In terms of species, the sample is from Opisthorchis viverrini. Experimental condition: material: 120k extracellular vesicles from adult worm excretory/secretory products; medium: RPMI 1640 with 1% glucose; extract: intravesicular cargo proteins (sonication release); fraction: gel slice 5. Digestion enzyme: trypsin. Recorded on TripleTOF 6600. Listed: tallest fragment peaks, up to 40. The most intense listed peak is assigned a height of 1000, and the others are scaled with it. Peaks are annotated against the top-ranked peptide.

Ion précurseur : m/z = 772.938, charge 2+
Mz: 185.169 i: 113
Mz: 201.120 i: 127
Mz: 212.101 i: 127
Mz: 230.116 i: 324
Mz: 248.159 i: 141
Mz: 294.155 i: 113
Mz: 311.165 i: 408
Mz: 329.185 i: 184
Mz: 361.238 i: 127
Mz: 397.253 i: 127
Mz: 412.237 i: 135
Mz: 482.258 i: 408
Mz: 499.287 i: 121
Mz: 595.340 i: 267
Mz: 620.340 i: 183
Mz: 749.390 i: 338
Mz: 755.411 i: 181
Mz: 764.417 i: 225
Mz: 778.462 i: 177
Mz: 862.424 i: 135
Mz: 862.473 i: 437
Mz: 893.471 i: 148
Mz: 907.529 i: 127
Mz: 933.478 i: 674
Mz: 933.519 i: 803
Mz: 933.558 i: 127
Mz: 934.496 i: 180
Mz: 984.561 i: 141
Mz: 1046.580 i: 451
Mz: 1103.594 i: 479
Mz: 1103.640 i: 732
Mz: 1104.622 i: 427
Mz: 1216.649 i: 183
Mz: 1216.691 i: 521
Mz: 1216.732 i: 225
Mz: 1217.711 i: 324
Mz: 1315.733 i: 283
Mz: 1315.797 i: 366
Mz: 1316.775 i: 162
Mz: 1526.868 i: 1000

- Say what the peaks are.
  201.120 -> internal TV | 212.101 -> b2-H2O | 230.116 -> b2 | 248.159 -> y2 | 311.165 -> b3-H2O | 329.185 -> b3 | 361.238 -> y3 | 482.258 -> b5-NH3 | 499.287 -> b5 | 595.340 -> b6-NH3 | 620.340 -> y5 | 749.390 -> y6 | 764.417 -> precursor-NH3^2+ | 778.462 -> b8-H2O | 862.473 -> y7 | 907.529 -> b9-H2O | 933.519 -> y8 | 1046.580 -> y9 | 1103.594 -> y10 | 1216.691 -> y11 | 1217.711 -> y11 isotope | 1315.797 -> y12

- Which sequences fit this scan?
  QTVLGIAIEQMLTK
P(correct): 0.99

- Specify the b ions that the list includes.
  b2, b3 and b5.

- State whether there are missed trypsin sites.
  It has none.

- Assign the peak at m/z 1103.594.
  m/z 1103.594 corresponds to y10, i.e. the last 10 residues (GIAIEQMLTK), charge 1+.